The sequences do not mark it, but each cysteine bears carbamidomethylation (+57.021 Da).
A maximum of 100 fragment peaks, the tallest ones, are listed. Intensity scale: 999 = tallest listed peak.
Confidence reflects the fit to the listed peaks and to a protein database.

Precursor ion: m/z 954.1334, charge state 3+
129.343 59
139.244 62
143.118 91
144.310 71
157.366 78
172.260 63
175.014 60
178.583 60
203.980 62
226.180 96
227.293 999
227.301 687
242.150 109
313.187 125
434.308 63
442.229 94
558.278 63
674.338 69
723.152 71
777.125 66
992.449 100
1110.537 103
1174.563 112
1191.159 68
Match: AVAAEAQDTATRVQSQLQAM(ox)QENVER
Confidence: uncertain
Explained peaks: 143.12 (a2); 242.15 (b3); 313.19 (b4); 442.23 (b5); 992.45 (y8); 1110.54 (y19++); 1174.56 (y20++)

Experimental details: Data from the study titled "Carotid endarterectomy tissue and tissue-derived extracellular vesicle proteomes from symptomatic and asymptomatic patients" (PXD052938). The sample was prepared from Homo sapiens. Carotid endarterectomy specimens from symptomatic and asymptomatic patients were dissected into the maximally diseased plaque zone and adjacent marginal zones. Extracellular vesicles were isolated from each region and profiled by label-free proteomics alongside a subset of intact tissues. The aim is to see how the plaque vesicle proteome differs by symptom status and tissue region. The proteins had been digested by trypsin. Note that the data were acquired on Orbitrap Exploris 480 with HCD fragmentation.